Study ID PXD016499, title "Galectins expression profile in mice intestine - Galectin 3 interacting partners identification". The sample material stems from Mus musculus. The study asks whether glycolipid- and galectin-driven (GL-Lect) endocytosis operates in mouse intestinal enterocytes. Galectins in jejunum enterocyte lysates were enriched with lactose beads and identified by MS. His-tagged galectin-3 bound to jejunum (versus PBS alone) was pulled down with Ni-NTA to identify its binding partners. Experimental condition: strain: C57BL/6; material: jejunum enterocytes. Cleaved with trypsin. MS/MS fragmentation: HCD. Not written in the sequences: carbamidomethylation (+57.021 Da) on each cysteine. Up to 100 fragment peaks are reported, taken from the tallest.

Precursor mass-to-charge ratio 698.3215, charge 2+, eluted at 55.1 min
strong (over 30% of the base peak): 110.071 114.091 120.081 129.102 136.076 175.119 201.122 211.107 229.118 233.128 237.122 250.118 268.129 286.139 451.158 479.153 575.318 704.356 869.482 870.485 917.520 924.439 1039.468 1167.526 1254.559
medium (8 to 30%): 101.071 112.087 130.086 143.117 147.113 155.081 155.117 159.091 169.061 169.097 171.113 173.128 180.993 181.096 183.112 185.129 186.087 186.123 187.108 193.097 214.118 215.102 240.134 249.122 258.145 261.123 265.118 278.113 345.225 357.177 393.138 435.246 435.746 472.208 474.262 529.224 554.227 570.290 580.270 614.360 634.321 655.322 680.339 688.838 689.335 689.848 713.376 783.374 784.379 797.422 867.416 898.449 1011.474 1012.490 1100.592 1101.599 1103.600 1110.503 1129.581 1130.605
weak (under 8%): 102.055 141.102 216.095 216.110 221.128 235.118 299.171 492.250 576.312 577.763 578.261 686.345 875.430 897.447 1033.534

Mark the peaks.
y1 +R (175.119), y3 +GI (345.225), y4 +E (474.262), y5 +T (575.318), y6 +E (704.356), y7 +Y (867.416), y8 +G (924.439), y9 +D (1039.468), y10 +A (1110.503), y11 +G (1167.526), y12 +S (1254.559), b2 +[Acetyl]-VS (229.118), b3 +G (286.139), b4 +A (357.177), b6 +DG (529.224), y6-H2O (686.345), b2-H2O (211.107), b3-H2O (268.129), a1 (114.091), a2 (201.122), a3 (258.145), internal GI-CO (143.117), internal GI (171.113), internal SGA (216.095), imm E (102.055), imm R-NH3 (112.087), imm Y (136.076)

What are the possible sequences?
[Acetyl]-VSGADGYETEGIR
ID confidence: fairly high, 90%
Competing matches: n/a